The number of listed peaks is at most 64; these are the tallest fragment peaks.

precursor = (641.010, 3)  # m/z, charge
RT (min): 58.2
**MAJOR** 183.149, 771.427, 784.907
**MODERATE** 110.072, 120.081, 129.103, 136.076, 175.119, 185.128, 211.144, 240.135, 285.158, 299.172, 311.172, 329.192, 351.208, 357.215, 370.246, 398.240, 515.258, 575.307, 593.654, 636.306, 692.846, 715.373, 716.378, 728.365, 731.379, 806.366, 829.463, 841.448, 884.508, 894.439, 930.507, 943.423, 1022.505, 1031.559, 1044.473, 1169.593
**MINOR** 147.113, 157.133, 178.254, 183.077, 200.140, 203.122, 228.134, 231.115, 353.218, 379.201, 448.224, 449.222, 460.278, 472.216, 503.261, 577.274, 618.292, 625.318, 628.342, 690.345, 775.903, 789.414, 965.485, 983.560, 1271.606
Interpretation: AAPIIAINLTHGTGTEADR
Match probability: 0.99
Mods: none | Theoretical neutral mass: 1920.0065 Da
Annotated peaks: 175.119 is y1+, 806.366 is y8+, 943.423 is y9+, 472.216 is y9++, 1044.473 is y10+, 1271.606 is y12+, 636.306 is y12++, 692.846 is y13++, 728.365 is y14++, 784.907 is y15++, 841.448 is y16++, 593.654 is y17+++, 240.135 is b3+, 353.218 is b4+, 775.903 is y15-H2O++, 110.072 is immonium H
Likely also present: IANVIPVDEAIK (2+), giving 147.113 is y1+, 185.128 is b2+, 299.172 is b3+, 398.240 is b4+, 460.278 is y4+, 575.307 is y5+, 771.427 is y7+, 884.508 is y8+

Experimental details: Organism: Moorella thermoacetica ATCC 39073. Conditions of this sample: strain: ATCC 39073. The digesting enzyme was trypsin. MS instrument: Orbitrap Fusion Lumos | fragmentation: HCD.